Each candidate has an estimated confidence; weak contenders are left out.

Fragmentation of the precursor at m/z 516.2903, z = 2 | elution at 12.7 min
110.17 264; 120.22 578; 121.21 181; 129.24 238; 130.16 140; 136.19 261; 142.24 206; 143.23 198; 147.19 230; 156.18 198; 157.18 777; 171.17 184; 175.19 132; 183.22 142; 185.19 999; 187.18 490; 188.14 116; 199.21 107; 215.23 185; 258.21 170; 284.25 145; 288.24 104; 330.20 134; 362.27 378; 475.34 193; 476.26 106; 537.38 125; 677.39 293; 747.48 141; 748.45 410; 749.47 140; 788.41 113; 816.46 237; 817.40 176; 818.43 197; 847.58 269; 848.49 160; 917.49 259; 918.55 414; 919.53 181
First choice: IAVASDISQK
Assignment confidence: secure
Mods: none
Elemental formula: C44H78N12O16
Error: +0.2 ppm
Explained intensity: 48%
Source protein: WD repeat-containing protein 43 (LOC409353, A0A7M7GYA2)
Residues: 291-300
Species: Apis mellifera
Cleavage: one end was not made by the enzyme
Assigned peaks: [(147.19, "y1"), (157.18, "a2"), (185.19, "b2"), (258.21, "y2-NH3"), (284.25, "b3"), (362.27, "y3"), (475.34, "y4"), (677.39, "y6"), (748.45, "y7"), (749.47, "y7 isotope"), (847.58, "y8"), (848.49, "y8 isotope"), (918.55, "y9"), (919.53, "y9 isotope")]

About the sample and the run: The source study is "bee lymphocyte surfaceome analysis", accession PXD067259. The sample derives from Apis mellifera. Hemolymph hemocytes pelleted, washed with EDTA-DPBS or EDTA-ABC, cell-surface shaving with trypsin 1 h at 37°C, supernatant further digested 16 h, Omix tip cleanup; nano LC (uPAC column) on Orbitrap Exploris 240, 60 min DDA shotgun. The sample: material: hemocytes; extract: cell-surface tryptic shaving peptides. The protease here was trypsin. Run on Orbitrap Exploris 240, fragmented with HCD. The fragment scans are low resolution (about ±0.5 m/z).